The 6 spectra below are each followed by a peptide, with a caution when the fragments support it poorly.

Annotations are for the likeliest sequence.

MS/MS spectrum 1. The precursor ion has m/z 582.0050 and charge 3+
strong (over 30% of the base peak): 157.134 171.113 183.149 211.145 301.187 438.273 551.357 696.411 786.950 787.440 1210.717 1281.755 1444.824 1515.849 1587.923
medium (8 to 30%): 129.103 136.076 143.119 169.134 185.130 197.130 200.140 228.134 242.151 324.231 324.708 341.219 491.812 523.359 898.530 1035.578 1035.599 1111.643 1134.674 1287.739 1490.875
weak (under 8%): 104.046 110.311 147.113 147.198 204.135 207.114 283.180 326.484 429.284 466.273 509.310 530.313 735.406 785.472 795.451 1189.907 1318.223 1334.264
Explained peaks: none
Ranking: none found
Measured neutral mass: 1742.993 Da

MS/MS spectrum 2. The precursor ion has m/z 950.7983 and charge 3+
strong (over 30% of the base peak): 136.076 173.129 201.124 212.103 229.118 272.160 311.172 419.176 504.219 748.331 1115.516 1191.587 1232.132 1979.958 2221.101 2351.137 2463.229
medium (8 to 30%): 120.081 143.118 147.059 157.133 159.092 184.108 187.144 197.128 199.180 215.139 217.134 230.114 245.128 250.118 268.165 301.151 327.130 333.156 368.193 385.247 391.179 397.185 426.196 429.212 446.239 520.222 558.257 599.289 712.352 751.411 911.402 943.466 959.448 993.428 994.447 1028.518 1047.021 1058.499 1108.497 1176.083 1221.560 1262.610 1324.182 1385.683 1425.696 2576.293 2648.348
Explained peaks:
mz,ion
504.219,y9++
1108.497,y10 +T
1221.560,y11 +I
215.139,b2 +LT
197.128,b2-H2O
268.165,b3-H2O
187.144,a2
159.092,imm W
Ranking:
  LTAWELMQGGIDVTLITDSMAAHTM(+15.99)K picked at isotope +1 (45%)
  LTAWELMQ(+0.98)GGIDVTLITDSM(+15.99)AAHTMK (10%)
Measured neutral mass: 2849.373 Da (M+1 peak)

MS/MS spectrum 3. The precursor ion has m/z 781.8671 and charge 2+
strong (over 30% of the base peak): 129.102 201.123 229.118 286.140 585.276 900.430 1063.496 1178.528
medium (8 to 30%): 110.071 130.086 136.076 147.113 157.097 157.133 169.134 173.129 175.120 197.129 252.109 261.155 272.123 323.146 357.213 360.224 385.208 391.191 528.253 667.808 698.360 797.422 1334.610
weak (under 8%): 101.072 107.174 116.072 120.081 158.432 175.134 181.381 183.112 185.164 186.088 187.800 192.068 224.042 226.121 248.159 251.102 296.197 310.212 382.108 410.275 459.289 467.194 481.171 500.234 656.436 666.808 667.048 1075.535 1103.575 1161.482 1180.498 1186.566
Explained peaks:
mz,ion
175.120,y1 +R
391.191,y3 +SE
528.253,y4 +H
585.276,y5 +G
698.360,y6 +I
797.422,y7 +V
900.430,y8 +C
1063.496,y9 +Y
1178.528,y10 +D
1334.610,y12 +GV
667.808,y12++
229.118,b2 +DL
286.140,b3 +G
385.208,b4 +V
500.234,b5 +D
1161.482,y10-NH3
201.123,a2
357.213,a4
129.102,int. GV-CO
157.097,int. GV
272.123,int. GVD
382.108,int. DYC
481.171,int. VDYC
110.071,imm H
136.076,imm Y
Ranking:
  DLGVDYCVIGHSER (90%)
Taxon: Bacillus subtilis; Measured neutral mass: 1561.720 Da

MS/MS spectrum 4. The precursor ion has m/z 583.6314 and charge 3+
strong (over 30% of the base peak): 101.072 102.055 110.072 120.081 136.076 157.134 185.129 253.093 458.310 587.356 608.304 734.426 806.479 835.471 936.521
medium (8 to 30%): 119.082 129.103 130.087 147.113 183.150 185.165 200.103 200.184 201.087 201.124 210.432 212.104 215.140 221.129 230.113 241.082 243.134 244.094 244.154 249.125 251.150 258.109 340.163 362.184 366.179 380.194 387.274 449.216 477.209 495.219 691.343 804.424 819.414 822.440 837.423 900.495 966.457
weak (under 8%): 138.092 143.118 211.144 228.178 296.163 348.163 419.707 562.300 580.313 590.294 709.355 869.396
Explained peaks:
mz,ion
387.274,y3 +VVR(+14.02)
458.310,y4 +A
587.356,y5 +E
734.426,y6 +F
835.471,y7 +T
936.521,y8 +T
185.129,b2 +AI
157.134,a2
102.055,imm E
120.081,imm F
Ranking:
  AINEDGNVTTFEAVVR(+14.02) (40%)
Measured neutral mass: 1747.872 Da

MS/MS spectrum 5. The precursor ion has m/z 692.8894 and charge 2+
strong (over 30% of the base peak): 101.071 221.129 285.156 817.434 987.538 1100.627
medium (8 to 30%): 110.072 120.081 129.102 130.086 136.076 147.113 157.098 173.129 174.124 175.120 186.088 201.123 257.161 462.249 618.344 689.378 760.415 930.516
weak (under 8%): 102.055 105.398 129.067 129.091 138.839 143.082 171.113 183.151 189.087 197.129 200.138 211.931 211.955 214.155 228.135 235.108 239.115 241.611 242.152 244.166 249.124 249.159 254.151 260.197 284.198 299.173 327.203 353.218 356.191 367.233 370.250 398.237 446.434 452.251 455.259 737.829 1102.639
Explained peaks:
mz,ion
175.120,y1 +R
462.249,y4 +AIC
618.344,y6 +GV
689.378,y7 +A
760.415,y8 +A
817.434,y9 +G
930.516,y10 +L
987.538,y11 +G
1100.627,y12 +I
157.098,b2 +VG
285.156,b3 +Q
398.237,b4 +I
455.259,b5 +G
129.102,a2
257.161,a3
129.067,int. GA
143.082,int. AA
171.113,int. IG
186.088,int. GQ
214.155,int. QI-CO
228.135,int. GLG
242.152,int. QI
284.198,int. IGL
299.173,int. GQI
356.191,int. GQIG
101.071,imm Q
Ranking:
  VGQIGLGAAGVAICR (90%)
Taxon: Bacillus subtilis; Measured neutral mass: 1383.764 Da

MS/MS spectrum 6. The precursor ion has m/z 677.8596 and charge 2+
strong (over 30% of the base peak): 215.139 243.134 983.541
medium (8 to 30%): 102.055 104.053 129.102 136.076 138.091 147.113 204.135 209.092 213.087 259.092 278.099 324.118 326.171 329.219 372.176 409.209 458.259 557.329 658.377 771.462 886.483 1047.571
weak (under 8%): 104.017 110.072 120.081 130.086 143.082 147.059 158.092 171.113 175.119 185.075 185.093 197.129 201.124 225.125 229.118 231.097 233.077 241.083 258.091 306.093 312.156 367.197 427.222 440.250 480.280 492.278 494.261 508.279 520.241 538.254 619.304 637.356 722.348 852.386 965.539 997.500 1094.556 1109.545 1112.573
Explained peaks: none
Ranking: no confident match
Measured neutral mass: 1353.705 Da

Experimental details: The sample under study is from Bacillus subtilis subsp. subtilis str. 168. The digesting enzyme was trypsin. Data acquired on Q Exactive.